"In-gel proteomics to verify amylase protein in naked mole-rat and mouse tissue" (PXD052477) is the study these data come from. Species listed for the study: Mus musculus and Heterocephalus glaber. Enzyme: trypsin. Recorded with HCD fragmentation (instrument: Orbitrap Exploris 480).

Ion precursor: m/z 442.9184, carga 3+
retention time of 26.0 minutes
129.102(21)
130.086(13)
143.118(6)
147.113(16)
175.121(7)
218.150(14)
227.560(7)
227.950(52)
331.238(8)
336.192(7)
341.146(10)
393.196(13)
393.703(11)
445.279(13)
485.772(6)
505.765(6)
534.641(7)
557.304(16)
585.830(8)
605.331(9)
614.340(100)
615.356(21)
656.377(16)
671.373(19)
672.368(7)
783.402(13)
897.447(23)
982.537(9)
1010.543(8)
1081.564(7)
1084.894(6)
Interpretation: VGIRETPENLAK [99%]
Modified residues: none | Error: +2.3 ppm | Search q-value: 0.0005 | From protein: Phenylalanine--tRNA ligase beta subunit (FARSB, G5BGY3) | Position in protein: 318-329 | Precursor neutral mass: 1325.733 Da
Explained peaks:
- 129.102: a2
- 130.086: y1-NH3
- 147.113: y1
- 218.150: y2
- 331.238: y3
- 336.192: y6++
- 341.146: internal PEN
- 445.279: y4
- 585.830: y10++
- 605.331: y11-H2O++
- 614.340: y11++
- 656.377: b6
- 671.373: y6